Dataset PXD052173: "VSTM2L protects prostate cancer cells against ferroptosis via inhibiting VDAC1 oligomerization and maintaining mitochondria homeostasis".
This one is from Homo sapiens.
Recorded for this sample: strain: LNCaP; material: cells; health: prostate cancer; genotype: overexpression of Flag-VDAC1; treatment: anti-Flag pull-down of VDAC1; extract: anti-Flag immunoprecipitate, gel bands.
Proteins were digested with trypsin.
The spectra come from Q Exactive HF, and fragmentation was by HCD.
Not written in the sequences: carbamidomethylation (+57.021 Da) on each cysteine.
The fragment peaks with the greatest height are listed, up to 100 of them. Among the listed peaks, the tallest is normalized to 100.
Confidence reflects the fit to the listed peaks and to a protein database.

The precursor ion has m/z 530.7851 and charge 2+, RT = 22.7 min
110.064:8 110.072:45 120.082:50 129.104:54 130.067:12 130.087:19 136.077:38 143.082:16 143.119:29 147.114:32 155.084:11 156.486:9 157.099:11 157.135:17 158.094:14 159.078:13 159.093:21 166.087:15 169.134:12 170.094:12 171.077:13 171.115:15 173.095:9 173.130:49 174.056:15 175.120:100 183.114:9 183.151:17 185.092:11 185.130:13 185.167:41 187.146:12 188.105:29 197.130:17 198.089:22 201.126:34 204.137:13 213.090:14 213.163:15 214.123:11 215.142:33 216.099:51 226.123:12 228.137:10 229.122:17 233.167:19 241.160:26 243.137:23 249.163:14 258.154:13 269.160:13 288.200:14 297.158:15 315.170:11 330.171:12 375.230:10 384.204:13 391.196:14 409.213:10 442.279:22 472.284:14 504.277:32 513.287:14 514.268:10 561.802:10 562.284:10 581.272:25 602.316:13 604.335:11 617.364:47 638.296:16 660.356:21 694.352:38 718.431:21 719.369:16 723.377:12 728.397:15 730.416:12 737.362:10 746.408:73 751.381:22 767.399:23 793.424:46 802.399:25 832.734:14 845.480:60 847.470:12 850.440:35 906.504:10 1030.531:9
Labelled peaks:
  175.120 y1
  391.196 y3
  504.277 y4
  617.364 y5
  746.408 y6
  845.480 y7
  216.099 b2
  315.170 b3
  158.094 y1-NH3
  728.397 y6-H2O
  198.089 b2-H2O
  297.158 b3-H2O
  188.105 a2
  330.171 internal TVE
Top hit: NTVELLTDR - 99%
PTMs: none; Molecular formula: C44H77N13O17; Calculated monoisotopic mass: 1059.5560 Da; Matched intensity: 26%; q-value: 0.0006; Precursor neutral mass: 1059.556 Da; Residues the ladder does not order: N1-T2, T7-D8